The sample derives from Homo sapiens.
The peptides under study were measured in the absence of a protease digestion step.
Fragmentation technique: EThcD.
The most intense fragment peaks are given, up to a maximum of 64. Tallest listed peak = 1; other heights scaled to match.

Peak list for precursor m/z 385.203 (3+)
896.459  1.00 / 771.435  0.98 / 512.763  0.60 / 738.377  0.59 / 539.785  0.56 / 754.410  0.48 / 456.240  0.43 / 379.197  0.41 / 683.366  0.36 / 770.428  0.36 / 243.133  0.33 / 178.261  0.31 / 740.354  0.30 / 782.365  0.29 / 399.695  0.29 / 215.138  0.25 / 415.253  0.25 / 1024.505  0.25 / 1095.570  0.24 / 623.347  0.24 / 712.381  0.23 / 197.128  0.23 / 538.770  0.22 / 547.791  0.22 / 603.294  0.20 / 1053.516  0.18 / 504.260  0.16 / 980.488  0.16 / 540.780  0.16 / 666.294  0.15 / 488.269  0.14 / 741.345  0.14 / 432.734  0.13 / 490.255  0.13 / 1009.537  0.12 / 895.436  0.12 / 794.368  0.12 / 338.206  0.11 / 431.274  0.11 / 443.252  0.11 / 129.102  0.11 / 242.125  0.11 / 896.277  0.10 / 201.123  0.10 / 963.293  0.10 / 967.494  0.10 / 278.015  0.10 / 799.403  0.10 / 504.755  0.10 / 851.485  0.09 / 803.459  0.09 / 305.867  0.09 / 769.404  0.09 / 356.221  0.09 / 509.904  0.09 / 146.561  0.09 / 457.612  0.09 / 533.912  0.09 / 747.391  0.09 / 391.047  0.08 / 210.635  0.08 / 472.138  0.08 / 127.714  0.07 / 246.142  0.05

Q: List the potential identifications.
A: EIIDDHRAGK, very strong, 99%

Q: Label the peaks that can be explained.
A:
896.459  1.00 c7 / 771.435  0.98 n/a / 512.763  0.60 c9^2 / 738.377  0.59 n/a / 539.785  0.56 n/a / 754.410  0.48 n/a / 456.240  0.43 y8^2 / 379.197  0.41 precursor-18^3 / 683.366  0.36 y6 / 770.428  0.36 n/a / 243.133  0.33 b2 / 178.261  0.31 n/a / 740.354  0.30 c6 / 782.365  0.29 z7 / 399.695  0.29 y7^2 / 215.138  0.25 a2 / 415.253  0.25 z4 / 1024.505  0.25 c9 / 1095.570  0.24 n/a / 623.347  0.24 n/a / 712.381  0.23 n/a / 197.128  0.23 n/a / 538.770  0.22 n/a / 547.791  0.22 n/a / 603.294  0.20 c5 / 1053.516  0.18 n/a / 504.260  0.16 y9-17^2 / 980.488  0.16 n/a / 540.780  0.16 n/a / 666.294  0.15 n/a / 488.269  0.14 c4 / 741.345  0.14 n/a / 432.734  0.13 n/a / 490.255  0.13 n/a / 1009.537  0.12 z9+1 / 895.436  0.12 z8 / 794.368  0.12 n/a / 338.206  0.11 b3-18 / 431.274  0.11 y4 / 443.252  0.11 n/a / 129.102  0.11 y1-18 / 242.125  0.11 n/a / 896.277  0.10 n/a / 201.123  0.10 n/a / 963.293  0.10 n/a / 967.494  0.10 c8 / 278.015  0.10 n/a / 799.403  0.10 n/a / 504.755  0.10 n/a / 851.485  0.09 n/a / 803.459  0.09 n/a / 305.867  0.09 n/a / 769.404  0.09 n/a / 356.221  0.09 b3 / 509.904  0.09 n/a / 146.561  0.09 n/a / 457.612  0.09 n/a / 533.912  0.09 n/a / 747.391  0.09 n/a / 391.047  0.08 n/a / 210.635  0.08 n/a / 472.138  0.08 n/a / 127.714  0.07 n/a / 246.142  0.05 n/a

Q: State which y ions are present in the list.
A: y4, y6, y7 and y8.

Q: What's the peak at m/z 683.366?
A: You are looking at y6 at m/z 683.366, which corresponds to the last 6 residues (DHRAGK), charge 1+.